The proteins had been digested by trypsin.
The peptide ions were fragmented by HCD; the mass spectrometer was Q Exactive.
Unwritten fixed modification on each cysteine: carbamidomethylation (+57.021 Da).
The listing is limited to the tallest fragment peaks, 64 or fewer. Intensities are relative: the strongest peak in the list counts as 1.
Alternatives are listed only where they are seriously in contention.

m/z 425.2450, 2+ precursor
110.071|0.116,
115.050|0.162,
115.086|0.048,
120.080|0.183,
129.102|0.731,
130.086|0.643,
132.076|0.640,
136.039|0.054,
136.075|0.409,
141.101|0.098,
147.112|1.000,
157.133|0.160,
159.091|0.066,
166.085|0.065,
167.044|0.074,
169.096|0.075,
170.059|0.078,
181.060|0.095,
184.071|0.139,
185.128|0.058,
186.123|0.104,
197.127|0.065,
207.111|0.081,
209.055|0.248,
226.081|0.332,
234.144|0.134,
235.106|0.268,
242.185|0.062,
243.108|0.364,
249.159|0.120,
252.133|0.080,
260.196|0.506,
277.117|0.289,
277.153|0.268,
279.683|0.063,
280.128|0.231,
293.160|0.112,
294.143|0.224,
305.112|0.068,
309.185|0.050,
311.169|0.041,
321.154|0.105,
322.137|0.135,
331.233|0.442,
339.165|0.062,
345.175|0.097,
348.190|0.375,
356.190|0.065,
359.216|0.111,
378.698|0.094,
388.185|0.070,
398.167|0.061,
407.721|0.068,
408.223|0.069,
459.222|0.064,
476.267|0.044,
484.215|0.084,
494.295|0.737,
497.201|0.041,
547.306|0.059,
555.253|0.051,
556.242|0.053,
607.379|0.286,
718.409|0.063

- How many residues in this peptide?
  Residue count: 7.

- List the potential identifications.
  NQIYAIK (0.99)

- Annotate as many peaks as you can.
  y1-H2O 129.10
y1-NH3 130.09
imm(Y) 136.08
y1 147.11
int. AI-CO 157.13
int. AI 185.13
int. YA-CO 207.11
b2-NH3 226.08
int. YA 235.11
y2-H2O 242.19
b2 243.11
int. IY-CO 249.16
y2 260.20
int. IY 277.15
y3 331.23
b3-NH3 339.17
int. IYA 348.19
b3 356.19
y4 494.30
y5 607.38
y6-NH3 718.41

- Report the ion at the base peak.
  m/z 147.112: y1, the last residue (K), charge 1+.

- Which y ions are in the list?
  y1, y2, y3, y4 and y5.